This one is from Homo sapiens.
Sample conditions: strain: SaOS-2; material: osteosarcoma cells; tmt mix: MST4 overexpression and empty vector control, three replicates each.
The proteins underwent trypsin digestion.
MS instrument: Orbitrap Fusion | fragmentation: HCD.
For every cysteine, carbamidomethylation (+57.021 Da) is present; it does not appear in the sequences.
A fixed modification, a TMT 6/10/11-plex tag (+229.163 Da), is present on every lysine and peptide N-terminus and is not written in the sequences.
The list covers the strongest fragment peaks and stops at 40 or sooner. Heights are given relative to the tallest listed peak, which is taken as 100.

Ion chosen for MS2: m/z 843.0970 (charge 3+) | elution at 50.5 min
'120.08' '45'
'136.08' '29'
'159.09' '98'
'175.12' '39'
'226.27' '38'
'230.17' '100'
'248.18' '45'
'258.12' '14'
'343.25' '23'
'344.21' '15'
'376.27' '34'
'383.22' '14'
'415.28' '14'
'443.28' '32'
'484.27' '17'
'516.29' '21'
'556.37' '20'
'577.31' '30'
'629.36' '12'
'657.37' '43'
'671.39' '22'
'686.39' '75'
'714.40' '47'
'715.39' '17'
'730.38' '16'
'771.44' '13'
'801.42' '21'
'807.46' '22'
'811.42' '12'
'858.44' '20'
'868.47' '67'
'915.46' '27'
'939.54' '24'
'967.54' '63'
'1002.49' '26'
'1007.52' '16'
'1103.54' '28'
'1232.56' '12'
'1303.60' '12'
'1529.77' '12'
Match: LAAGDGPGVWAAETSGGN[Deamidated]GLGAAAAR, very strong
Intensity explained: 60%; Bond coverage: 13 of 25; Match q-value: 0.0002; Species: Homo sapiens; Measured neutral mass: 2526.269 Da; Order not shown by the fragments: A2-D5, P7-G8, W10-E13, G19-L20, G21-A25
Explained peaks:
mz,ion
159.09,imm. W
175.12,y1
230.17,cleaved tag
258.12,internal WA
343.25,b1
516.29,y6
657.37,b5
686.39,y8
714.40,b6
801.42,y9
858.44,y10
868.47,b8
915.46,y11
939.54,a9
967.54,b9
1002.49,y12
1103.54,y13